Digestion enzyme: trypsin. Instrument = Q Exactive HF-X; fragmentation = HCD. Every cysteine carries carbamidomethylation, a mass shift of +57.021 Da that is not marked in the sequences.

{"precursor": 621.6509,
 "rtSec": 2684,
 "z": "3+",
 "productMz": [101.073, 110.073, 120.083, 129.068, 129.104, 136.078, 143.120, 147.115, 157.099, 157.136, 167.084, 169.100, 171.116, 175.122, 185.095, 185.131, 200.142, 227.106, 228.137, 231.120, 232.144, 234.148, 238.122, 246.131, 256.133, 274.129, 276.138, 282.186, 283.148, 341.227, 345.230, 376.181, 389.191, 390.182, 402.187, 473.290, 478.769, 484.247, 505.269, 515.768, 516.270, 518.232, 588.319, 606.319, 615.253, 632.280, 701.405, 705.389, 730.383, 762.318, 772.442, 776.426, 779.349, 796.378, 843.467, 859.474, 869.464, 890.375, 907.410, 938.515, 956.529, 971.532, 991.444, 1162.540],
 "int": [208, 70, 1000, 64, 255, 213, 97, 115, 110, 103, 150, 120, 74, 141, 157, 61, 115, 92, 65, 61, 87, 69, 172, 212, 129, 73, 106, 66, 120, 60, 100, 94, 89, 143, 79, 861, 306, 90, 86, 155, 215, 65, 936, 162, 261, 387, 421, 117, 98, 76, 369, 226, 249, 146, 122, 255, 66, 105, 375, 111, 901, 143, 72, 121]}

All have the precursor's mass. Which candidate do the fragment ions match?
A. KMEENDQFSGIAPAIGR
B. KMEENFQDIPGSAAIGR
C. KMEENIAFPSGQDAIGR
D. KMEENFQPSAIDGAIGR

KMEENFQPSAIDGAIGR, option D. The b and y ion matches total 6 for A, 10 for B, 6 for C and 16 for D.

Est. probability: 99%
Ions assigned: 101.073 (immonium Q), 120.083 (immonium F), 129.068 (internal-GA), 143.120 (internal-IG-CO), 157.099 (internal-PS-CO), 157.136 (internal-AI-CO), 167.084 (internal-PS-H2O), 171.116 (internal-IG), 175.122 (y1), 185.095 (internal-PS), 185.131 (internal-AI), 232.144 (y2), 238.122 (internal-PSA-H2O), 256.133 (internal-PSA), 276.138 (internal-FQ), 345.230 (y3), 389.191 (b3), 390.182 (b6(2+)), 473.290 (y5), 478.769 (y10(2+)), 484.247 (internal-PSAID), 518.232 (b4), 588.319 (y6), 615.253 (b5-NH3), 632.280 (b5), 701.405 (y7), 762.318 (b6-NH3), 772.442 (y8), 779.349 (b6), 859.474 (y9), 907.410 (b7), 938.515 (y10-H2O), 956.529 (y10), 1162.540 (b10)